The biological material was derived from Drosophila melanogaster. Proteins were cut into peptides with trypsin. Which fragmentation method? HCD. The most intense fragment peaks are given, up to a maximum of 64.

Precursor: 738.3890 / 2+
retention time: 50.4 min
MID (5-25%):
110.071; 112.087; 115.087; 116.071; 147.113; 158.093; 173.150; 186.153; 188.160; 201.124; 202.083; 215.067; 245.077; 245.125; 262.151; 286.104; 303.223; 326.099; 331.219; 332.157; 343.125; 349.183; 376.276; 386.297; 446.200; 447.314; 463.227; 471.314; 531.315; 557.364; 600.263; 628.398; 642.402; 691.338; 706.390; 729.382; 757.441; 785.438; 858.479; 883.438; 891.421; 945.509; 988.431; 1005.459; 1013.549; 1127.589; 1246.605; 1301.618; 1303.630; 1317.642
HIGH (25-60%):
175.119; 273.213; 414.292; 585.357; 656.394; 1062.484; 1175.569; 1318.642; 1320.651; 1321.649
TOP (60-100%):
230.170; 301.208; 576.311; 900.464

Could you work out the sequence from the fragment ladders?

The precursor appears at m/z 738.3890 with charge 2+; its neutral mass is 1474.763 Da.

The y ions, taken from the C-terminus, build up from water plus a proton (19.018):
y1 175.119: +156.101 = R
y2 262.151: +87.032 = S
y3 349.183: +87.032 = S
y4 463.227: +114.044 = N
y5 576.311: +113.084 = L/I
y6 691.338: +115.027 = D
y8 891.421: +200.083 = maybe A + E; order not shown
y9 1005.459: +114.038 = N
y10 1062.484: +57.025 = G
y11 1175.569: +113.085 = L/I
The whole peptide (MH+) lies 300.20 above the last y ion, matching A with the terminal +229.16

b series read N-terminus first; origin at a proton (1.007):
b1 301.208: +300.201 = A with the terminal +229.16
b2 414.292: +113.084 = L/I
b3 471.314: +57.022 = G
b4 585.357: +114.043 = N
b5 656.394: +71.037 = A
b6 785.438: +129.044 = E
b7 900.464: +115.026 = D
b8 1013.549: +113.085 = L/I
b9 1127.589: +114.040 = N
Beyond the last b ion, up to the whole peptide (MH+, less water): 330.17 = a gap, left open

This spectrum was matched to [TMT6plex]-ALGNAEDINSSR, which has a computed mass of 1474.758 Da. Note that the steps do not separate L from I.

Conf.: very strong, 99%
Peak assignments: 112.087 is immonium R-NH3, 158.093 is y1-NH3, 175.119 is y1, 202.083 is int NS, 230.170 is intact tag, 245.077 is int ED, 245.125 is y2-NH3, 262.151 is y2, 273.213 is a1, 301.208 is b1, 332.157 is y3-NH3, 349.183 is y3, 386.297 is a2, 414.292 is b2, 446.200 is y4-NH3, 463.227 is y4, 471.314 is b3, 557.364 is a4, 576.311 is y5, 585.357 is b4, 628.398 is a5, 656.394 is b5, 691.338 is y6, 729.382 is precursor-H2O++, 757.441 is a6, 785.438 is b6, 883.438 is b7-NH3, 891.421 is y8, 900.464 is b7, 988.431 is y9-NH3, 1005.459 is y9, 1013.549 is b8, 1062.484 is y10, 1127.589 is b9, 1175.569 is y11